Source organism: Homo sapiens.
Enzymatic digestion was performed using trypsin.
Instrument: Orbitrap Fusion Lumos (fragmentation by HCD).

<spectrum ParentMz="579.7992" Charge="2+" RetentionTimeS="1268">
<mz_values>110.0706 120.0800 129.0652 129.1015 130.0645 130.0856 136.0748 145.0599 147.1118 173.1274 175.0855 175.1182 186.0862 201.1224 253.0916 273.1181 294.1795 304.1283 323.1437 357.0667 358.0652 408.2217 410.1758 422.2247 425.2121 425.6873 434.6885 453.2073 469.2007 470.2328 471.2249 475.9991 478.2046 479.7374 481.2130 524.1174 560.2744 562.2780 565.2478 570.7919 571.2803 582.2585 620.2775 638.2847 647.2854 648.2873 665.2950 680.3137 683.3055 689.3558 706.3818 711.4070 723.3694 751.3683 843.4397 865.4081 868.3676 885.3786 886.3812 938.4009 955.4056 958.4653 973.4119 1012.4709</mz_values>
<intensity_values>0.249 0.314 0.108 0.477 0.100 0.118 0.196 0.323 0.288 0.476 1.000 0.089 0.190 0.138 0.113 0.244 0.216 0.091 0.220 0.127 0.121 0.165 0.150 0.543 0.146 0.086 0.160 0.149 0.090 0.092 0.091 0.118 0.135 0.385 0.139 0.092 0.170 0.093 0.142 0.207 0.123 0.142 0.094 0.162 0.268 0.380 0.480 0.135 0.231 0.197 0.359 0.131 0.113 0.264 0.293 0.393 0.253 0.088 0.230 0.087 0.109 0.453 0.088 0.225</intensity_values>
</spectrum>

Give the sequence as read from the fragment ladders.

The precursor has m/z 579.7992 and charge 2+, which gives a neutral mass of 1157.584 Da.

y series | from C-terminus | start H2O + H+ (19.018):
y1 147.1118: +128.0940 = K
y2 294.1795: +147.0677 = F
y3 408.2217: +114.0422 = N
y 706.3818: +298.1601 = an unread stretch
y 843.4397: +137.0579 = H
y 958.4653: +115.0256 = D
From the last y ion to the intact peptide (MH+): 200.13 = tentatively L/I + S, or T + V, order unknown

We read the b series from the N-terminus, starting from a proton (1.007):
b2 201.1224: +200.1151 = tentatively L/I + S, or T + V, order unknown
b4 453.2073: +252.0849 = tentatively D + H, order unknown
b6 638.2847: +185.0774 = tentatively A + N, or G + Q, order unknown
b7 751.3683: +113.0836 = L/I
b8 865.4081: +114.0398 = N
b9 1012.4709: +147.0628 = F
Step from the final b ion to the whole peptide (MH+ - H2O): 128.11 = K

The steps fix [gap 200.1151]DH[gap 185.0774]LNFK, where a mass stands for residues that they leave open. L is written for L/I.

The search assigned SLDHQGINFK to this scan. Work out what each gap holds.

200.1151: SL, 200.116 by calculation
185.0774: QG, 185.080 by calculation
Total: 1157.583 Da calculated, 1157.584 Da from the precursor.

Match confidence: highly likely
Explained peaks:
422.2247 y7^2
129.1015 y1-H2O
173.1274 a2
958.4653 y8
865.4081 b8
479.7374 y8^2
706.3818 y6
120.0800 imm. F
843.4397 y7
147.1118 y1
751.3683 b7
110.0706 imm. H
1012.4709 b9
323.1437 int HQG
294.1795 y2
570.7919 p-H2O^2
689.3558 y6-NH3
186.0862 int QG
408.2217 y3
638.2847 b6
453.2073 b4
425.2121 a4
201.1224 b2
571.2803 p-NH3^2
130.0856 y1-NH3
253.0916 int DH
723.3694 a7
620.2775 b6-H2O
471.2249 y8-NH3^2